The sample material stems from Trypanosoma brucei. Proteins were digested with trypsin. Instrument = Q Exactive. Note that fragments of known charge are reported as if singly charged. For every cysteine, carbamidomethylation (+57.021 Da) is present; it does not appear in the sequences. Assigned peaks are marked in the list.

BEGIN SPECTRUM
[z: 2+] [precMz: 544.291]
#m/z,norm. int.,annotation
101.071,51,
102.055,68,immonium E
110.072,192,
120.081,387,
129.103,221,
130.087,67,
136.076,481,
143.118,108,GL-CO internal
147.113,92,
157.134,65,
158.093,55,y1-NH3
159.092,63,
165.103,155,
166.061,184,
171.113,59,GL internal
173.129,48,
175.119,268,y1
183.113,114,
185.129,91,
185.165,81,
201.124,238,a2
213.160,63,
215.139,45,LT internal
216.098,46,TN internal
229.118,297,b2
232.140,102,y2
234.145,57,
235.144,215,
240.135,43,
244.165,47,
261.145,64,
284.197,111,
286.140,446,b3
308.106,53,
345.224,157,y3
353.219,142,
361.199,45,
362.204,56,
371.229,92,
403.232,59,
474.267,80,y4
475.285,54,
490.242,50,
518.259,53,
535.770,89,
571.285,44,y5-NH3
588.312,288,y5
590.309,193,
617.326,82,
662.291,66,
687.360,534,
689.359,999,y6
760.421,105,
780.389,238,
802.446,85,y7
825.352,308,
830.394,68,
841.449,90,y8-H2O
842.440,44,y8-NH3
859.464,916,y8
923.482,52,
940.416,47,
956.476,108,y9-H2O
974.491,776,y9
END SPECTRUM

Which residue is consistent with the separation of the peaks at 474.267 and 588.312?
Taking the difference yields 114.045, in agreement with asparagine (N), residue mass 114.043.

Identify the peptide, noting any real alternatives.
IDGLTNELGR
Match confidence: confident

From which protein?
Protein FAM184A/B N-terminal domain-containing protein (Tb09.211.1230, Q38E32), residues 818 to 827.

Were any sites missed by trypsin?
None.

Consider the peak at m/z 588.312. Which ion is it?
The identity of the m/z 588.312 peak is y5: the last 5 residues (NELGR), charge 1+.